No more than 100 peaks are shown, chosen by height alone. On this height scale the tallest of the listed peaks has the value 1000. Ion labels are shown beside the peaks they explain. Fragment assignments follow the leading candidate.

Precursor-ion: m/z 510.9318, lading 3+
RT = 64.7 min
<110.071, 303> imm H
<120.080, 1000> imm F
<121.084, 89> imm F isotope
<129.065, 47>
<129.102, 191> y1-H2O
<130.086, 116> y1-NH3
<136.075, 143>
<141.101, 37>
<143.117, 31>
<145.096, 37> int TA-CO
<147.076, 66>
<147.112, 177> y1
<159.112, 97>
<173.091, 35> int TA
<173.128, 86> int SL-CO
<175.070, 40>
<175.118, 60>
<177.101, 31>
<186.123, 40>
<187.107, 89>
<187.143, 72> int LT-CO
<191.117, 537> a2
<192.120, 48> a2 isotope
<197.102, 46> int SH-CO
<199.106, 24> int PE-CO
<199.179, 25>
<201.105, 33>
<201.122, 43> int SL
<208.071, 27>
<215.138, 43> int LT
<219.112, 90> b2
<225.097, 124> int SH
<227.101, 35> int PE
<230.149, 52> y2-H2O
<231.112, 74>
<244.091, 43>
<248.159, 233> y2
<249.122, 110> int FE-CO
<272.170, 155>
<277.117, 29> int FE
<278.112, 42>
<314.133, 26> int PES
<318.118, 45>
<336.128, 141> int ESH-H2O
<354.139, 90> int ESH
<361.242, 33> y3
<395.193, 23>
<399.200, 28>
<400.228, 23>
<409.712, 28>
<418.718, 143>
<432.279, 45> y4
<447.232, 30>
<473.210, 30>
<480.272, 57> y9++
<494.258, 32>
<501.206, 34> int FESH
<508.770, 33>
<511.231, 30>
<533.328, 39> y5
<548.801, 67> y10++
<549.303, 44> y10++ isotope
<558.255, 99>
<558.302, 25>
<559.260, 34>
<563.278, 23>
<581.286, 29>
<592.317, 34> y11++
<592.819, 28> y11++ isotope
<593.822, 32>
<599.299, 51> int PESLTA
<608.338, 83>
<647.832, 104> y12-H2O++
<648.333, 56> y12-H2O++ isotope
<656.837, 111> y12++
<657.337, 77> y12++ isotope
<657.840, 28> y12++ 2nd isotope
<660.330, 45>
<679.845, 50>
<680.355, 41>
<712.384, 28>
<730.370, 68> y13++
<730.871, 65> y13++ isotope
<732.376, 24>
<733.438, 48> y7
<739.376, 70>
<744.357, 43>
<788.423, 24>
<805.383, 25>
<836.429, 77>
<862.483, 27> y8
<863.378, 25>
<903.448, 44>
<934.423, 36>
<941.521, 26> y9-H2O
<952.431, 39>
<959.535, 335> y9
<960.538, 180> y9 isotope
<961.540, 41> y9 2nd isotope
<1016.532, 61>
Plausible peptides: {"AFESHPESLTAITK": "99%"}
PTMs: none
Chemical formula: C68H107N17O23
Precursor mass error: +0.7 ppm
Bonds covered: 12 of 13
Source protein: Uncharacterized LOC115588455 (LOC115588455, A0A671TVD5)
Position in protein: 421-434
Species: Sparus aurata
Precursor neutral mass: 1529.774 Da

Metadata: Sample organism: Sparus aurata. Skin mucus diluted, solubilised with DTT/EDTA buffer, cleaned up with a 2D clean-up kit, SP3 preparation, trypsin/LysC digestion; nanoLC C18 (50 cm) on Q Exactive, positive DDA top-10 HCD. Conditions of this sample: material: skin mucus; treatment: repeated net-handling. Protease used: trypsin. Instrument used: Q Exactive.